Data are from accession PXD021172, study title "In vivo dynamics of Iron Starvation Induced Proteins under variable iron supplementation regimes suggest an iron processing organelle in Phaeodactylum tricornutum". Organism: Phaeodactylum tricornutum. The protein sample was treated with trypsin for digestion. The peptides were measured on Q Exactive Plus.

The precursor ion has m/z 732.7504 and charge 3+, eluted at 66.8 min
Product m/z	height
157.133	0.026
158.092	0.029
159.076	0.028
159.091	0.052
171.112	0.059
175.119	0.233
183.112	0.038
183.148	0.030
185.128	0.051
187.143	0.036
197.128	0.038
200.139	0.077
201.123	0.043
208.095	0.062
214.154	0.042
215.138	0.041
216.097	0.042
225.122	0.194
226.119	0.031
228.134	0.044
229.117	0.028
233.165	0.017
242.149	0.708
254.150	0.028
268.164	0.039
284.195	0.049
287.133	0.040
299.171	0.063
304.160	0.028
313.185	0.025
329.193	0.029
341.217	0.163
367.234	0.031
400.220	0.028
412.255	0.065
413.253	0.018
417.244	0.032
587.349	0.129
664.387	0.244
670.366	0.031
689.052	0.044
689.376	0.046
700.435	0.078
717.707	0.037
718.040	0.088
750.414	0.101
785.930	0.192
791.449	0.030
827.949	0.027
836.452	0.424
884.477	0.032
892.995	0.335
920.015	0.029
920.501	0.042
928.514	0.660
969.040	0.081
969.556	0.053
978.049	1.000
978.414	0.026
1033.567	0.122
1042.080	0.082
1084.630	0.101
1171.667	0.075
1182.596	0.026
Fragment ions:
ion	m/z
y19^2	978.049
b2	242.149
y18^2	928.514
y16^2	836.452
y17^2	892.995
y12^2	664.387
y1	175.119
b2-17	225.122
y15^2	785.930
b3	341.217
y5	587.349
y20-17^2	1033.567
y14^2	750.414
y10	1084.630
y20^2	1042.080
y19-18^2	969.040
y6	700.435
internal-QV-28	200.139
y11	1171.667
b4	412.255
internal-QVA	299.171
internal-VA	171.112
internal-AL	185.128
internal-VAL	284.195
internal-QV	228.134
internal-SI	201.123
a2	214.154
internal-LT	215.138
y2-17	287.133
internal-LT-18	197.128
internal-SI-18	183.112
internal-LT-28	187.143
y17-17^2	884.477
y3	417.244
y1-17	158.092
y3-17	400.220
y2	304.160
internal-AL-28	157.133
Assignment: IQVALTAGDRSPSSILGLLER
Probability: 0.99
Molecular formula: C95H166N28O31; Calculated monoisotopic mass: 2195.2274 Da; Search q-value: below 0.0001; From protein: Uncharacterized protein (PHATRDRAFT_32071, B7FQ47); Location: 121-141; Precursor neutral mass: 2195.229 Da; Order not fixed by the main ion series: G8-D9, P12-I15, G17-L18